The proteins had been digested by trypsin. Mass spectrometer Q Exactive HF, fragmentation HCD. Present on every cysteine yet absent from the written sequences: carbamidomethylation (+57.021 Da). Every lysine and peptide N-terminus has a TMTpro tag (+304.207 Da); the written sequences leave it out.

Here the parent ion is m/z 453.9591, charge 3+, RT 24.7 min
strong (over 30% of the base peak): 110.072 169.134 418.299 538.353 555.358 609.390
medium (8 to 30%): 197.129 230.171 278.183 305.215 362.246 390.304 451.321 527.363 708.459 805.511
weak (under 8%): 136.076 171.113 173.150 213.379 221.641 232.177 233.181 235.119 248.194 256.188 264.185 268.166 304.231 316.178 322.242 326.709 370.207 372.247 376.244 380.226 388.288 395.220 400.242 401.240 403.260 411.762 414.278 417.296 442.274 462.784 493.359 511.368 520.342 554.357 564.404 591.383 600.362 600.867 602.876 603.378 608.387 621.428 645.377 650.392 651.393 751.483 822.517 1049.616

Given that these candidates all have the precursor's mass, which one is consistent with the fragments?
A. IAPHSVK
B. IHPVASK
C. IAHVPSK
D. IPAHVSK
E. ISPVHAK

Option B, IHPVASK. Count the b and y ions that match: 2 for A, 14 for B, 5 for C, 5 for D and 2 for E.

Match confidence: confident
Peak annotations: 451.32 = y1 | 538.35 = y2 | 609.39 = y3 | 708.46 = y4 | 805.51 = y5 | 403.26 = y5++ | 418.30 = b1 | 555.36 = b2 | 278.18 = b2++ | 326.71 = b3++ | 751.48 = b4 | 376.24 = b4++ | 822.52 = b5 | 411.76 = b5++ | 520.34 = y2-H2O | 591.38 = y3-H2O | 462.78 = y6-H2O++ | 390.30 = a1 | 527.36 = a2 | 169.13 = int(PV-CO) | 171.11 = int(VA) | 197.13 = int(PV) | 235.12 = int(HP) | 268.17 = int(PVA) | 110.07 = imm. H | 305.22 = intact tag